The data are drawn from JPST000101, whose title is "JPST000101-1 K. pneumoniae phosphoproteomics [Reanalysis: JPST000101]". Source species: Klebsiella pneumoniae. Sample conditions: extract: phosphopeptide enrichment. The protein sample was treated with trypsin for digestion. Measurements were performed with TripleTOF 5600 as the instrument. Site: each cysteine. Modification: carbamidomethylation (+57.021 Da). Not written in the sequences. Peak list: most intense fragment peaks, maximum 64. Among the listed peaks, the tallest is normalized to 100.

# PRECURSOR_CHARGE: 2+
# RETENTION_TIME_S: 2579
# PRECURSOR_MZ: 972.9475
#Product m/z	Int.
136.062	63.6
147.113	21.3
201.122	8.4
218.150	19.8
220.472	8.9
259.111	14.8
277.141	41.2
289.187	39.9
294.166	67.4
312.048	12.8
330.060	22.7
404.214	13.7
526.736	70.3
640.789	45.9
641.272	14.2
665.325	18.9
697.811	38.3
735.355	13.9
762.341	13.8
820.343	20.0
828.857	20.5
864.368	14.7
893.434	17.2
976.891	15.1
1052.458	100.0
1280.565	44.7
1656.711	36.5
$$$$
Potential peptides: {"HRPETNMADLDNFDAAK": "99%"}
PTMs: none
Elemental formula: C81H125N25O29S
Error: +0.4 ppm
Bonds covered: 9 of 16
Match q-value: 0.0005
Neutral mass: 1943.880 Da
Residues the ladder does not order: H1-R2, P3-N6, M7-D9, L10-D11
Marked peaks: y1 = 147.113, y2-NH3 = 201.122, y2 = 218.150, b2-NH3 = 277.141, y3 = 289.187, b2 = 294.166, y4 = 404.214, b9++ = 526.736, b11++ = 640.789, y6 = 665.325, b12++ = 697.811, b6 = 735.355, y7-H2O = 762.341, b14-NH3++ = 820.343, b14++ = 828.857, b15++ = 864.368, y8 = 893.434, b9 = 1052.458, b11 = 1280.565, b14 = 1656.711